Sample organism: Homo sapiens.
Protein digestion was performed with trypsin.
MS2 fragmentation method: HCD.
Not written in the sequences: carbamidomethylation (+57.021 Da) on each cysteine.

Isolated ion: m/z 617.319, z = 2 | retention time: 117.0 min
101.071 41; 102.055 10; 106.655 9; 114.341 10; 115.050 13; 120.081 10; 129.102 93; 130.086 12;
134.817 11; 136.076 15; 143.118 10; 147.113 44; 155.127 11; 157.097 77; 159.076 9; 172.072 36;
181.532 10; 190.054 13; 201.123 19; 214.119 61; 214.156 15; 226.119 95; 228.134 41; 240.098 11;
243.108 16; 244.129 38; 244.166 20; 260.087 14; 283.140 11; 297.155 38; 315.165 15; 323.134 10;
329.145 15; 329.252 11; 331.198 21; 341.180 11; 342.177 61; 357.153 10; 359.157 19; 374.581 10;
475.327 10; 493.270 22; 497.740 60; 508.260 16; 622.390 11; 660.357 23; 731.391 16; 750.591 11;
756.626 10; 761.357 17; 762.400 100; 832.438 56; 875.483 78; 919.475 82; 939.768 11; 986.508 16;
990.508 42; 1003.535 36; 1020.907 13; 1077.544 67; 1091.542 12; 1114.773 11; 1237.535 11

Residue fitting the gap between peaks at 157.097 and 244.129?
It works out to 87.032, which fits serine (S) (residue mass 87.032).

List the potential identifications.
1. (+43.01)-LSASTASELSPK (near certain)

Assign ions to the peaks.
147.11 (y1), 244.17 (y2), 331.20 (y3), 660.36 (y6), 731.39 (y7), 832.44 (y8), 919.48 (y9), 990.51 (y10), 1077.54 (y11), 157.10 (b1), 244.13 (b2), 315.17 (b3), 130.09 (y1-NH3), 226.12 (b2-H2O), 297.16 (b3-H2O), 129.10 (a1), 159.08 (int(SA)), 201.12 (int(LS)), 102.06 (E immonium)

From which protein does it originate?
MAP7 domain-containing protein 1 (MAP7D1, Q3KQU3), residues 451 to 462.

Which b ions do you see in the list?
b1, b2 and b3.

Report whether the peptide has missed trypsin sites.
Missed cleavages: none.

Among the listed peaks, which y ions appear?
y1, y2, y3, y6, y7, y8, y9, y10 and y11.